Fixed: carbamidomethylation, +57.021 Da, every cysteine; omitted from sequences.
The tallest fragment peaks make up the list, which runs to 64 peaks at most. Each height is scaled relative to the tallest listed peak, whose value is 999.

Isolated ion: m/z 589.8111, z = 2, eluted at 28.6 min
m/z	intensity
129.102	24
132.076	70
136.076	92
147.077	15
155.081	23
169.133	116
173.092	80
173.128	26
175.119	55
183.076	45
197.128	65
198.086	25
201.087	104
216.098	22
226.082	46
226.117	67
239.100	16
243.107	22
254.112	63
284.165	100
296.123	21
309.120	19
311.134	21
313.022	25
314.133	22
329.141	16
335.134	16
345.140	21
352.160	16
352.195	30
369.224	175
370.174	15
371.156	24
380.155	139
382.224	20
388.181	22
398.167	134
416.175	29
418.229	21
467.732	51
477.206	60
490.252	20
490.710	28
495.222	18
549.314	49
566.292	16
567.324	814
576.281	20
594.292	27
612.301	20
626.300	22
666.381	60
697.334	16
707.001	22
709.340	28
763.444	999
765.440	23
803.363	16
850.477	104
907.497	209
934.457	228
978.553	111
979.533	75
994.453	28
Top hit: EAAGSPVPTPPR - 0.99
Elemental formula: C51H83N15O17
Calculated monoisotopic mass: 1177.6091 Da
Share of listed intensity explained: 67%
Bond coverage: 8 of 11
Observed mass: 1177.608 Da
Stretches of unproven order: E1-A2, P6-V7
Peak assignments:
169.133	PV-CO internal
173.092	a2
175.119	y1
183.076	b2-H2O
197.128	PV internal
198.086	AGS-H2O internal
201.087	b2
216.098	AGS internal
254.112	b3-H2O
311.134	b4-H2O
329.141	b4
352.195	y3-NH3
369.224	y3
382.224	y7++
388.181	a5
398.167	b5-H2O
416.175	b5
495.222	b6-H2O
549.314	y5-H2O
567.324	y5
594.292	b7-H2O
612.301	b7
709.340	b8
763.444	y7
850.477	y8
907.497	y9

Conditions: Derived from Homo sapiens. Precursors were fragmented using HCD.